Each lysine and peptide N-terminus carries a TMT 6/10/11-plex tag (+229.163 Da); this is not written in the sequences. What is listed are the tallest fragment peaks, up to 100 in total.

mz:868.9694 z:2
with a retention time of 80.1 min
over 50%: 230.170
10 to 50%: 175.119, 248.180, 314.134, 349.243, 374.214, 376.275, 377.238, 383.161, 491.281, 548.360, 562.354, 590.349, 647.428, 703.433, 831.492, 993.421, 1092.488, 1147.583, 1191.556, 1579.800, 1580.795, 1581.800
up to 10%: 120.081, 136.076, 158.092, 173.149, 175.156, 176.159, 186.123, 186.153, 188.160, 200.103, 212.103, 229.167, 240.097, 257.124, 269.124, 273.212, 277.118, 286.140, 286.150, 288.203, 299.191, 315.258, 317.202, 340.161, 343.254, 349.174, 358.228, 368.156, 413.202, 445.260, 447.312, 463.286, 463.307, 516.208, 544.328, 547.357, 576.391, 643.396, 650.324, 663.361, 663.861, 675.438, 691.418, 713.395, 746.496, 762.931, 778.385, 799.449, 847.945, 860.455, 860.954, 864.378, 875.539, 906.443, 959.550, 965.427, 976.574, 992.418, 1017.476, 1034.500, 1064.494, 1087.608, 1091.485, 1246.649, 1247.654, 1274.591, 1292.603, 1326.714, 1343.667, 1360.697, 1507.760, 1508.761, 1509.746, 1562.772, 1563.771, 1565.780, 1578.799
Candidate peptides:
1. FNVLQQQFEAQR (prob. 99%)
Modified residues: only the fixed ones | Chemical formula: C75[13C]4H122N21[15N]O22 | Calculated mass: 1735.9209 Da | Precursor mass error: +2.0 ppm | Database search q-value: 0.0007 | From protein: Nuclear pore complex protein Nup133 (Nup133, Q9VCW3) | Location: 877-888 | Taxon: Drosophila melanogaster | Order not fixed by the main ion series: F8-E9, A10-Q11
Ions assigned: 175.119: y1; 374.214: y3; 650.324: y5; 778.385: y6; 906.443: y7; 1034.500: y8; 1147.583: y9; 1246.649: y10; 1360.697: y11; 377.238: b1; 491.281: b2; 590.349: b3; 703.433: b4; 831.492: b5; 959.550: b6; 1087.608: b7; 158.092: y1-NH3; 286.150: y2-NH3; 1017.476: y8-NH3; 1343.667: y11-NH3; 349.243: a1; 463.286: a2; 562.354: a3; 675.438: a4; 860.455: p-NH3²⁺; 120.081: imm(F); 230.170: whole tag; 860.954: p-NH3²⁺ M+1; 1247.654: y10 M+1

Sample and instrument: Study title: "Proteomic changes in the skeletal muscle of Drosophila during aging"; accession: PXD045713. Organism(s): Drosophila melanogaster. The peptides come from proteins digested with trypsin. Spectra were recorded on Orbitrap Fusion using HCD fragmentation.